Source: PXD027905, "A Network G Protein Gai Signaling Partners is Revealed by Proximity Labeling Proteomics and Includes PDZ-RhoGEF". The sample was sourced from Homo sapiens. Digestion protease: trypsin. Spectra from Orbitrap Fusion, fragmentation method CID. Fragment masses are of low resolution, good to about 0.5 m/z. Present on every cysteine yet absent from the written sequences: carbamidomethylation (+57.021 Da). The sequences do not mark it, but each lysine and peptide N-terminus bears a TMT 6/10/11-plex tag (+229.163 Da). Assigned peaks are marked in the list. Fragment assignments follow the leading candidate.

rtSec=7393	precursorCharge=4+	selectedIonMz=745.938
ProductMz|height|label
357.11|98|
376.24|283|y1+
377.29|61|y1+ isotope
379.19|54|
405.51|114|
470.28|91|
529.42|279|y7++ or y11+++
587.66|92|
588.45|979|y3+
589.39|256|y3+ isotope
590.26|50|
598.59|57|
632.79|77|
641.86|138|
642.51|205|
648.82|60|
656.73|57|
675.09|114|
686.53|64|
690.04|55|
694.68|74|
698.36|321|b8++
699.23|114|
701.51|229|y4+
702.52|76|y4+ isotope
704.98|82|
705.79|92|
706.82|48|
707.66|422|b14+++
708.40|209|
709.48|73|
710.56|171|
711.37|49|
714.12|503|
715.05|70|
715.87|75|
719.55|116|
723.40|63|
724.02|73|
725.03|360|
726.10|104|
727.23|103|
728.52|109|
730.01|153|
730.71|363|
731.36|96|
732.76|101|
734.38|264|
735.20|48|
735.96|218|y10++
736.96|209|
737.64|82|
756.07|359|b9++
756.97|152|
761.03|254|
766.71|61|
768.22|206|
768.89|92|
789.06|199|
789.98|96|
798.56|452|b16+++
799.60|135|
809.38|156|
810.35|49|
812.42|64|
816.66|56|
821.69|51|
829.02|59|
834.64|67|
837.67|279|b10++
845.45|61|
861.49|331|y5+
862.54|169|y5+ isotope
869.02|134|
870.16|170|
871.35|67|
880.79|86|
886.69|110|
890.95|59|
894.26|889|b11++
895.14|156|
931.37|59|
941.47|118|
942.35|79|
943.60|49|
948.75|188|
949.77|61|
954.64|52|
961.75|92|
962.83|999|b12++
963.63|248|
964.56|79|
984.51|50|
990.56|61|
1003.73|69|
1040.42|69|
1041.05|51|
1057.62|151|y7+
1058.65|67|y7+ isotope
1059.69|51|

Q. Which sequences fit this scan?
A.
- LKRPIELSDYIHPVCLPDK (prob. 99%)

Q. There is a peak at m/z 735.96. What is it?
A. m/z 735.96 is labelled y10++, which refers to the last 10 residues (YIHPVCLPDK), charge 2+.

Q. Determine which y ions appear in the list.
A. y1, y3, y4, y5, y7 and y10.

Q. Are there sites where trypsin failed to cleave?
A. missed=1; after K2.

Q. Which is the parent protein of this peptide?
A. Prothrombin (F2, P00735, Bos taurus), residues 471 to 489.